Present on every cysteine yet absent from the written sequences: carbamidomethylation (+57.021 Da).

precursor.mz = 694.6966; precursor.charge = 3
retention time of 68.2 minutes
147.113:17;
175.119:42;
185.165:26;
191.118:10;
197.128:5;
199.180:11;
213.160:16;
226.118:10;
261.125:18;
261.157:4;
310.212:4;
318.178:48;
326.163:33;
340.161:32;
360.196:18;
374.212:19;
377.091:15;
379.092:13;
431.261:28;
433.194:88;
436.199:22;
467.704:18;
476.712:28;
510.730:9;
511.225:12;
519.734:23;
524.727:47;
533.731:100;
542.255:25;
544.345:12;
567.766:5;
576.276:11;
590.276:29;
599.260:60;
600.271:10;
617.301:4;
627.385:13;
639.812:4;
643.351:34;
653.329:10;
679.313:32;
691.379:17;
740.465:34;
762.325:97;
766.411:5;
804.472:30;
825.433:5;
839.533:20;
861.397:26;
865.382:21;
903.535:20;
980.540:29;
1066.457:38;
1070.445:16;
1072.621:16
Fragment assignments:
147.113,y(1) +K
261.157,y(2) +N
318.178,y(3) +G
431.261,y(4) +I
544.345,y(5) +L
691.379,y(6) +M(+15.99)
804.472,y(7) +I
903.535,y(8) +V
542.255,b(4)
679.313,b(5) +H
340.161,b(5)++
865.382,b(7) +AD
433.194,b(7)++
476.712,b(8)++ +S
1066.457,b(9) +N
533.731,b(9)++
590.276,b(10)++ +I
639.812,b(11)++ +V
627.385,y(6)-CH4SO
740.465,y(7)-CH4SO
839.533,y(8)-CH4SO
467.704,b(8)-H2O++
524.727,b(9)-H2O++
185.165,IV-CO internal
213.160,IV internal
261.125,IM(+15.99) internal
360.196,VIM(+15.99) internal
374.212,IM(+15.99)L internal
Candidate sequences:
- (+27.99)-ELRDHADSNIVIM(+15.99)LIGNK (0.75)
Measured neutral mass: 2081.068 Da

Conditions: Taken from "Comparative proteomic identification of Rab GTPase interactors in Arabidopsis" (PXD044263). The sample material stems from Arabidopsis thaliana. The sample: strain: Col-0; material: roots; treatment: naphthyl acetic acid; dose: 5 µM; time: 3 days after treatment (17 days growth); medium: 0.3x Murashige and Skoog, 1% sucrose, liquid; extract: anti-GFP co-immunoprecipitation of crosslinked microsomes. The proteins were cleaved with trypsin. The instrument was Q Exactive.